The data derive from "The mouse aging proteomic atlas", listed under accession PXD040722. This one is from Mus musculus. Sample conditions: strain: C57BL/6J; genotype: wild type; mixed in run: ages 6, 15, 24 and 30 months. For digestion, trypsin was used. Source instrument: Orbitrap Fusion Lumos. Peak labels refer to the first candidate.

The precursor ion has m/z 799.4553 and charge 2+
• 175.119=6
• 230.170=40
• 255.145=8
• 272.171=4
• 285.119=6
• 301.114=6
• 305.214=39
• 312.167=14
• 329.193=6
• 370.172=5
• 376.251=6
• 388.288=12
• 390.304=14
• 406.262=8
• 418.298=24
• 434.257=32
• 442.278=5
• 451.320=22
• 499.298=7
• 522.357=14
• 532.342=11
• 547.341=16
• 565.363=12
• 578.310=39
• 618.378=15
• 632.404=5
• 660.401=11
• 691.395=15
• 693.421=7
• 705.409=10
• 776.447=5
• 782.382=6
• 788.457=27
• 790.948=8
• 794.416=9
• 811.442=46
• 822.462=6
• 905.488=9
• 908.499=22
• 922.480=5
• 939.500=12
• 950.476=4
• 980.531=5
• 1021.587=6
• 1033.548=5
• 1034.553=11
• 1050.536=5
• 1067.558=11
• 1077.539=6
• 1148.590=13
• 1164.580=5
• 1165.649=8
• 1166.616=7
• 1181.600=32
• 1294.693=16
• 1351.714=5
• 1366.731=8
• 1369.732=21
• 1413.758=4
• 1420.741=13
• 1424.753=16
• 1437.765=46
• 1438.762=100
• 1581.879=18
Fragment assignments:
| m/z | ion |
|---|---|
| 451.320 | y1 |
| 565.363 | y2 |
| 693.421 | y3 |
| 822.462 | y4 |
| 980.531 | y6 |
| 434.257 | b1 |
| 547.341 | b2 |
| 618.378 | b3 |
| 705.409 | b4 |
| 776.447 | b5 |
| 905.488 | b6 |
| 1033.548 | b7 |
| 406.262 | a1 |
| 790.948 | precursor-NH3 2+ |
| 305.214 | whole tag |
Call: [TMTpro]-ELASAEQNK[TMTpro]
Reliability: very strong
Elemental formula: C56[13C]14H118N14[15N]4O23; Error: -0.5 ppm; Intensity explained: 21%; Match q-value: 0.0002; Protein match: DNA repair protein RAD50 (Rad50, P70388); Location: 600-608; Organism: Mus musculus; Order not shown by the fragments: none